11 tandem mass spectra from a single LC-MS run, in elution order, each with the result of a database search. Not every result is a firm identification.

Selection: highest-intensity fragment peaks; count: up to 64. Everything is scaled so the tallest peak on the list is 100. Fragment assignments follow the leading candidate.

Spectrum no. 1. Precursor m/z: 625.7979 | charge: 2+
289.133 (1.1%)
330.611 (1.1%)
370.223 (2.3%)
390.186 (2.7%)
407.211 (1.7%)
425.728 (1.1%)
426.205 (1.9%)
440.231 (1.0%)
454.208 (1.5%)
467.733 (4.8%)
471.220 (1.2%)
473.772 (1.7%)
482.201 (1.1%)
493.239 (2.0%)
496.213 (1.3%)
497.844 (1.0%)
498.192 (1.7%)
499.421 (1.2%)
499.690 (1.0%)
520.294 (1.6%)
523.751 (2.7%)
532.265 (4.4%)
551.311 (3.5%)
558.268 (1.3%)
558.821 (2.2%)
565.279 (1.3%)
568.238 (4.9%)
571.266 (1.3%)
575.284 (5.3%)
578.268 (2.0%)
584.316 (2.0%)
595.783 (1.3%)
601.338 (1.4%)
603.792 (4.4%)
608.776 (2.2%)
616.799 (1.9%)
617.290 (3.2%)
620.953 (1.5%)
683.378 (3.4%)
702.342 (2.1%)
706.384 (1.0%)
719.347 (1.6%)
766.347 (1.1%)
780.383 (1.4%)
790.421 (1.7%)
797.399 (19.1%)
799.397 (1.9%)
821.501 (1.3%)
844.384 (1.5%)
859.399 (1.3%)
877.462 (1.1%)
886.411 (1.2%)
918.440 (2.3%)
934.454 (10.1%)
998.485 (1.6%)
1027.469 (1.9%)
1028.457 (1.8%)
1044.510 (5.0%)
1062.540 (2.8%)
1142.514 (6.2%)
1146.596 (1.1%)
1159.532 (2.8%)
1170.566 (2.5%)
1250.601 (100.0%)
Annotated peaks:
y3 407.21
y4 520.29
y6 797.40
y7 934.45
y7^2 467.73
y9^2 575.28
b4 454.21
b5 568.24
b7 844.38
y2-NH3 289.13
y3-NH3 390.19
y6-NH3 780.38
y8-H2O 1044.51
p-H2O^2 616.80
p-NH3^2 617.29
p 1250.60
Ranked matches:
1. TSQHNYITMR (prob. 0.99)
Modified residues: none

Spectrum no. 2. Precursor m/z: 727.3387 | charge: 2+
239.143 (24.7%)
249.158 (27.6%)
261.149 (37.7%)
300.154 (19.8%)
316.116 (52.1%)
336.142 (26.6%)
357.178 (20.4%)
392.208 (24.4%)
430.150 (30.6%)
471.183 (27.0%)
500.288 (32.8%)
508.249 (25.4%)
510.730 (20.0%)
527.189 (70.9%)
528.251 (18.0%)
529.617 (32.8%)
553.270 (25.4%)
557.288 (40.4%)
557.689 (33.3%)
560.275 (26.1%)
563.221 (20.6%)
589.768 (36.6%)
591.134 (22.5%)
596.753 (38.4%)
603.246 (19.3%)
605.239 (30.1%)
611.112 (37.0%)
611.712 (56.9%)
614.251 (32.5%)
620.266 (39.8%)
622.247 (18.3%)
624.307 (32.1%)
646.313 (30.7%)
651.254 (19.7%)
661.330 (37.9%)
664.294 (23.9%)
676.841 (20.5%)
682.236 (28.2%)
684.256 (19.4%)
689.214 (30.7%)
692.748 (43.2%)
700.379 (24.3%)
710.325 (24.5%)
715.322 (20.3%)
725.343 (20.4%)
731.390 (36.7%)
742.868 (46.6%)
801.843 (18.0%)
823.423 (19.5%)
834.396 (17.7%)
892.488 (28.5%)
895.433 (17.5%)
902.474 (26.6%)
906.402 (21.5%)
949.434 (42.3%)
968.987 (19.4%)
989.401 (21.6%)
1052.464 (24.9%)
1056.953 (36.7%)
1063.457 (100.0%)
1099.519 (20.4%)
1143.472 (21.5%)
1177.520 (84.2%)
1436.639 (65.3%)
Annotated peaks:
y7 834.40
y8 949.43
y9 1063.46
y10 1177.52
b5 620.27
b5-NH3 603.25
a2 249.16
Ranked matches:
1. YLNNDDVESAWK (prob. 0.90)
Modified residues: none | Organism: Flavobacterium johnsoniae

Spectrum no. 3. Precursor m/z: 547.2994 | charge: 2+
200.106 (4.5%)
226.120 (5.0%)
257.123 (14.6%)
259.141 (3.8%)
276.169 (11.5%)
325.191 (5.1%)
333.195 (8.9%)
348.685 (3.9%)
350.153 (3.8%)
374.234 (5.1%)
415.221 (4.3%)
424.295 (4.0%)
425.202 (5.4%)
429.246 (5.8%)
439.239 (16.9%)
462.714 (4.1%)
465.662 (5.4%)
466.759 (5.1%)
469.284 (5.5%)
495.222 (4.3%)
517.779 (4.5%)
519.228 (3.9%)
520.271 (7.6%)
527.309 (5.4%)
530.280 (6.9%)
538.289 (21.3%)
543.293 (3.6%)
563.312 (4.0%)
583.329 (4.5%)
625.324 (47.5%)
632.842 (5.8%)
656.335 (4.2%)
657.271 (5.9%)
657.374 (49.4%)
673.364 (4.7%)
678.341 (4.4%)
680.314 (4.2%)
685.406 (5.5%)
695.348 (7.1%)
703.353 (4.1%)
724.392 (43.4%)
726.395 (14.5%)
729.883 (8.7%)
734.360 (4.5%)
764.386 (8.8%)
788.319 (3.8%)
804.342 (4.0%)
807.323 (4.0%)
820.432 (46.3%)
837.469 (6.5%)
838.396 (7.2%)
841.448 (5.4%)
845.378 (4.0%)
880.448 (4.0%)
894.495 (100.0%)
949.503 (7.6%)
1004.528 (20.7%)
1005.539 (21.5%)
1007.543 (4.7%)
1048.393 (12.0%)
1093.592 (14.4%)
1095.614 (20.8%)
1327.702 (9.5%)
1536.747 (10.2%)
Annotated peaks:
y3 425.20
y4 538.29
y5 625.32
y6 724.39
y7 837.47
y8 894.50
b2 200.11
b3 257.12
b5 469.28
y4-H2O 520.27
y7-NH3 820.43
y8-NH3^2 439.24
y9-H2O 1004.53
y9-NH3 1005.54
p 1093.59
internal VSLD 415.22
Ranked matches:
1. AQGIVSLDYK (prob. 0.99)
Modified residues: none | Organism: Flavobacterium johnsoniae

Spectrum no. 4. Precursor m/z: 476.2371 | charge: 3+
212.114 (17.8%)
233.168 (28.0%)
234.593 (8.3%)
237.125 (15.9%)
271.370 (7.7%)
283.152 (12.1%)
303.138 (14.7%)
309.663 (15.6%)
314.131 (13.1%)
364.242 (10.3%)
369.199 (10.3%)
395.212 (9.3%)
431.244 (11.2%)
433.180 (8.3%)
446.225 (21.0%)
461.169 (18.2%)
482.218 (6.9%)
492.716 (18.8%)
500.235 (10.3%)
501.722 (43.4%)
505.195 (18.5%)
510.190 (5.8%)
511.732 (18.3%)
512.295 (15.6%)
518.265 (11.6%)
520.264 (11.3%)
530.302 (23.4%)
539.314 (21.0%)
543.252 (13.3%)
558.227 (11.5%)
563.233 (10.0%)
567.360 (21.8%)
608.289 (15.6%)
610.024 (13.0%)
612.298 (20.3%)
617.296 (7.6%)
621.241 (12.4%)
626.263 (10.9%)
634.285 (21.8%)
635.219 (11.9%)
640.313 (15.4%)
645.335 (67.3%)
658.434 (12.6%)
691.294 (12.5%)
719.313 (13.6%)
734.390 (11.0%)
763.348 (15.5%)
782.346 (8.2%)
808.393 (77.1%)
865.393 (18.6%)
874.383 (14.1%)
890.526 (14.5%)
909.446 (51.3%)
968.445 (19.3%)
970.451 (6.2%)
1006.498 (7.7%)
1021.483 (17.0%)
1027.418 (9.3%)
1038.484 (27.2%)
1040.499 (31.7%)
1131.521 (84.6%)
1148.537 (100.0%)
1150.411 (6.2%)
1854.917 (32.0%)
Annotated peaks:
y3 431.24
y4 530.30
y5 645.34
y6 808.39
y7 909.45
y8 1038.48
b4 518.27
y4-H2O 512.30
y7-H2O^2 446.23
y9-H2O 1148.54
a2 233.17
Ranked matches:
1. LFQETYDVFHK (prob. 0.99)
Modified residues: none | Organism: Flavobacterium johnsoniae

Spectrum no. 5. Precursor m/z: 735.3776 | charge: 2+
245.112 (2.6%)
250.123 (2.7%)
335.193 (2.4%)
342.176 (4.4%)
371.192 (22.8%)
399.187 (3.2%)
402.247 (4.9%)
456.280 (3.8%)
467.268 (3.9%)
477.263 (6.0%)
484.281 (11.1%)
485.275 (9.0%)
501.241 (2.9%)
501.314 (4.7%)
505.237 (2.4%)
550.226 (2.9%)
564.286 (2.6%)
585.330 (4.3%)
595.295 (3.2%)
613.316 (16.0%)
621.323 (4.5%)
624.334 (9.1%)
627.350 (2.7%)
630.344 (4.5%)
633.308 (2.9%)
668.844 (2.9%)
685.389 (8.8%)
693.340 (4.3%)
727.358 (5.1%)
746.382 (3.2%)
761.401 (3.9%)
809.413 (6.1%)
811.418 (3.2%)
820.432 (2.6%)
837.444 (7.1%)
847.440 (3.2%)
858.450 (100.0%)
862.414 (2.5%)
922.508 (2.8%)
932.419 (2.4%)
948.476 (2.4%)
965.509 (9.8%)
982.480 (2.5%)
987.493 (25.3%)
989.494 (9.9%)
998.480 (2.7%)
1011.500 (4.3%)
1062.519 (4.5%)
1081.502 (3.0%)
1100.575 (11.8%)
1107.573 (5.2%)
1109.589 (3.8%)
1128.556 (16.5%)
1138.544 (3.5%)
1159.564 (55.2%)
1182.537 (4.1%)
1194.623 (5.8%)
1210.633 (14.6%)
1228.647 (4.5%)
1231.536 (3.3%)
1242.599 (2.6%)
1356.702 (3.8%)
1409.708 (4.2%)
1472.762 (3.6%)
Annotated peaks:
y3 335.19
y5 477.26
y6 624.33
y8 837.44
y9 965.51
y10 1128.56
y11^2 621.32
b3 342.18
b4 505.24
b5 633.31
y8-NH3 820.43
y9-NH3 948.48
Ranked matches:
1. NNIYQNVFAATSK (prob. 0.90)
Modified residues: none | Organism: Flavobacterium johnsoniae
Probably co-isolated: LEQLEPMEVVQR, 2+, precursor 735.89. Ions: b3 371.19, y3 402.25, y4 501.31, b5 613.32, y7 858.45, y8 987.49, y9 1100.58

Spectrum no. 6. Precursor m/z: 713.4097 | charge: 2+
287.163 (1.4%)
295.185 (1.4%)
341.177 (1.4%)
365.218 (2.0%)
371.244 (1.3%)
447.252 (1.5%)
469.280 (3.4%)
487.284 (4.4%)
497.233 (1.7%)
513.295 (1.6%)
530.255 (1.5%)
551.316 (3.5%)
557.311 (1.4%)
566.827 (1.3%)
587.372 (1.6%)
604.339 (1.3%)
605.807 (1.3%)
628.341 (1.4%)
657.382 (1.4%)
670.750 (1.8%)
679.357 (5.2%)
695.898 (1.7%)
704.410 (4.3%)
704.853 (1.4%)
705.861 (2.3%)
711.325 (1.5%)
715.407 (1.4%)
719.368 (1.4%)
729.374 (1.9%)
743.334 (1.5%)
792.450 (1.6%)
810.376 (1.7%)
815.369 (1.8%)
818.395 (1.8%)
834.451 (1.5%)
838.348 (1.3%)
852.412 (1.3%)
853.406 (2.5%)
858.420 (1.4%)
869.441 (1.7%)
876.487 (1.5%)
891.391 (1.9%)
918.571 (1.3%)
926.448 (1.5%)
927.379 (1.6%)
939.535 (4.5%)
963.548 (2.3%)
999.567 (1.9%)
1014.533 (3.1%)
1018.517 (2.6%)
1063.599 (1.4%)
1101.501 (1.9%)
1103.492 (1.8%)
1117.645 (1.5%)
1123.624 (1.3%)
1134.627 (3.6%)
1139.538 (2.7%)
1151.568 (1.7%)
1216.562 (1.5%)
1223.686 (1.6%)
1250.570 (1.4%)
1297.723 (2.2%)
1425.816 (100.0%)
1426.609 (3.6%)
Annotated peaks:
y3 365.22
y5 551.32
y7 792.45
y8 939.54
y12 1297.72
b5 487.28
b11^2 566.83
y4-NH3 447.25
b5-H2O 469.28
p-H2O^2 704.41
p 1425.82
Ranked matches:
1. KSATVFLQSVAFK (prob. 0.90)
Modified residues: none

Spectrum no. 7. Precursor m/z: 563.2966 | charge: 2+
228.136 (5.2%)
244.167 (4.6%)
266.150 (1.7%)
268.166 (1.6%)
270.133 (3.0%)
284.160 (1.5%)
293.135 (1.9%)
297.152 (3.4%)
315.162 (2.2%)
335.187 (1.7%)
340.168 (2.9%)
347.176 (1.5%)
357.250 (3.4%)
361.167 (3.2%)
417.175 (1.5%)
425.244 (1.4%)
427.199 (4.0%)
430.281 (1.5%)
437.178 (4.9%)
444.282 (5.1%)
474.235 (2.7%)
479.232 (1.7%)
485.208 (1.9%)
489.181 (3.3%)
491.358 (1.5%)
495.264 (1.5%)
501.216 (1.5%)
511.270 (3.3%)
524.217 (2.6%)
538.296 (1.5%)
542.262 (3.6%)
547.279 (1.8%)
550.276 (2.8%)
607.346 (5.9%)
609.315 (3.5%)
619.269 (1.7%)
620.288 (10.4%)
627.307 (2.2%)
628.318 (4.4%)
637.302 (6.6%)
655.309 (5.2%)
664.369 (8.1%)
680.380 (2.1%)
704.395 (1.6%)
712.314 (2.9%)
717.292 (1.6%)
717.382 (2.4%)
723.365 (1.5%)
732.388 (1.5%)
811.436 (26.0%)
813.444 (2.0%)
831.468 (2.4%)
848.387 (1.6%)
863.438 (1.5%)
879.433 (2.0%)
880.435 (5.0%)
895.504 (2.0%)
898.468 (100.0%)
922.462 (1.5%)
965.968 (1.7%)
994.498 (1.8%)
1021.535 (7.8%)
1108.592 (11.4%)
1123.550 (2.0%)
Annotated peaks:
y2 244.17
y3 357.25
y4 444.28
y5 607.35
y6 664.37
y7 811.44
y8 898.47
b2 228.14
Ranked matches:
1. NISFGYSLPK (prob. 0.99)
Modified residues: none | Organism: Flavobacterium johnsoniae

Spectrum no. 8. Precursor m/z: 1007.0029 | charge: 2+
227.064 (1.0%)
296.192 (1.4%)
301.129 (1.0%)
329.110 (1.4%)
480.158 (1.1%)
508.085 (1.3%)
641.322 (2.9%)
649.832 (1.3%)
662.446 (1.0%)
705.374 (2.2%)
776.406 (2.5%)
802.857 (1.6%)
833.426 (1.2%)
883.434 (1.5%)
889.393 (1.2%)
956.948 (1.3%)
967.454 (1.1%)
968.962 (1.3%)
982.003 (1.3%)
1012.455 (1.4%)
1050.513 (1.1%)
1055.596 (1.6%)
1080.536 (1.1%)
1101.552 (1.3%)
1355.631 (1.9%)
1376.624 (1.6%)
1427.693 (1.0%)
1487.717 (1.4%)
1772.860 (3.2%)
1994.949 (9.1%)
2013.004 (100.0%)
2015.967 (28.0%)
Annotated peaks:
y6 705.37
y7 833.43
b2 301.13
y11-NH3 1355.63
p 2013.00
Ranked matches:
1. HYILNYQFTQPGQTFR (prob. 0.60)

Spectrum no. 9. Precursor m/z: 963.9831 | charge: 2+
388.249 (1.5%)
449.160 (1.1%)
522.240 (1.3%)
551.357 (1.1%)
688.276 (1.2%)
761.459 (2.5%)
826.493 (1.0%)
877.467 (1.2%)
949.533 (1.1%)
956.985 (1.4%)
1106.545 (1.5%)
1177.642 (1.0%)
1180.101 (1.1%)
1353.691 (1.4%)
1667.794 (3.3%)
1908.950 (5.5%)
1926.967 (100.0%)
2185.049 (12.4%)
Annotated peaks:
y3 388.25
y6 761.46
y8 949.53
y10 1177.64
b4 522.24
b14 1667.79
p 1926.97
Ranked matches:
1. DMFKNNIDTSPIYQLK (prob. 0.90)
Modified residues: none | Organism: Flavobacterium johnsoniae

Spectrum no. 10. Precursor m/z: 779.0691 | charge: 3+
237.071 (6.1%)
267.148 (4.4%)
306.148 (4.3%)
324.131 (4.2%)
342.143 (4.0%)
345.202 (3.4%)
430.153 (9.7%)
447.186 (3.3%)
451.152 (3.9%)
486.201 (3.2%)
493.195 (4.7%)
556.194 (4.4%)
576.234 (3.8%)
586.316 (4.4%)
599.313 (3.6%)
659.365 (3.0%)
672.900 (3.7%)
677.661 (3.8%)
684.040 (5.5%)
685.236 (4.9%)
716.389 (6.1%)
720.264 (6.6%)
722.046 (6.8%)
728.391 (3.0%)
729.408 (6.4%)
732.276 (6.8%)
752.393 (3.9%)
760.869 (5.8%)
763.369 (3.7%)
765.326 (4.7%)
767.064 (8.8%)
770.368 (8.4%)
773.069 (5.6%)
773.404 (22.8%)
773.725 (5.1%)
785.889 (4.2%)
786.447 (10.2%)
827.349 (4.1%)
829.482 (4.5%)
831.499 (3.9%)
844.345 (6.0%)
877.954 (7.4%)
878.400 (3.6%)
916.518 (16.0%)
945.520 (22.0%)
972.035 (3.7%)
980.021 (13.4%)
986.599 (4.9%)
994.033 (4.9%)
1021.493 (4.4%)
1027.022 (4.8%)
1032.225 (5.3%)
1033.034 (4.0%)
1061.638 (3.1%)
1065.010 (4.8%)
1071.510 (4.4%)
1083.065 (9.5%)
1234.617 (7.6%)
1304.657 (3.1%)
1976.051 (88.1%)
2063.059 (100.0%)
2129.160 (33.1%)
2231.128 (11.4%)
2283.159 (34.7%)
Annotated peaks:
y8 829.48
y14^2 729.41
y17^2 916.52
y19 1976.05
y20 2063.06
y21^3 722.05
b5 447.19
b8 765.33
b9 878.40
y19-NH3^2 980.02
b4-H2O 342.14
b5-NH3 430.15
b6-H2O 486.20
p-H2O^3 773.07
p-NH3^3 773.40
Ranked matches:
1. NGTSSGNFLNELSGKVAGVNITR (prob. 0.90)
Modified residues: none | Organism: Flavobacterium johnsoniae

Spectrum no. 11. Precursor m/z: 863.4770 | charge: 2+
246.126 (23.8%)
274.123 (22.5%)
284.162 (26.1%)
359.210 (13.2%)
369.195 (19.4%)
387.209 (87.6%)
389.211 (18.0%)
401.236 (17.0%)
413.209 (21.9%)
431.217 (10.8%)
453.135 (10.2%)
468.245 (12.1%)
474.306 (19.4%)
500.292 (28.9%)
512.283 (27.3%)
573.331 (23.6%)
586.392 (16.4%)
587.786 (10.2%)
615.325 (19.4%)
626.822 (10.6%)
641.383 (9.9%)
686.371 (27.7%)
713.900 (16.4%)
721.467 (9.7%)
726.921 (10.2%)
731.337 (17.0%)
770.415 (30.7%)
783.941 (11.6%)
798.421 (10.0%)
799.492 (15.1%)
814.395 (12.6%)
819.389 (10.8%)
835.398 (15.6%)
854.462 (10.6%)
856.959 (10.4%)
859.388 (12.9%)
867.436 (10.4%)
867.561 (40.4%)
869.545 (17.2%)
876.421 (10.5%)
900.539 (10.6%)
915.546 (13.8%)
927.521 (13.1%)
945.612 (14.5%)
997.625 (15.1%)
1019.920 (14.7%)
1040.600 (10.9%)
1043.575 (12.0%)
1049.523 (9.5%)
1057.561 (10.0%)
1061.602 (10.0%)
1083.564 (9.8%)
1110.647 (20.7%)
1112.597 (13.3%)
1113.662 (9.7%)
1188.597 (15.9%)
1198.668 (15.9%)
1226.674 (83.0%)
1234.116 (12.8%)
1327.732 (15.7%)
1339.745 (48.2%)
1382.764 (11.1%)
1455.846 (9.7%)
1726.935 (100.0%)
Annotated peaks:
y5 586.39
y8 867.56
y11 1226.67
y12 1339.75
y13^2 726.92
b2 274.12
b3 387.21
b4 500.29
b5 615.33
b7 859.39
b3-H2O 369.20
a2 246.13
a3 359.21
p-H2O^2 854.46
Ranked matches:
1. C[+57.0215]LIIDDEPLAINVIK (prob. 0.90)
Modified residues: carbamidomethylation on C1 | Organism: Flavobacterium johnsoniae

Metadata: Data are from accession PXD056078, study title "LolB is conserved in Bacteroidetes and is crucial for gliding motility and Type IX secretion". The sample originates from Flavobacterium johnsoniae. The protease used was trypsin. Instrument: timsTOF Pro.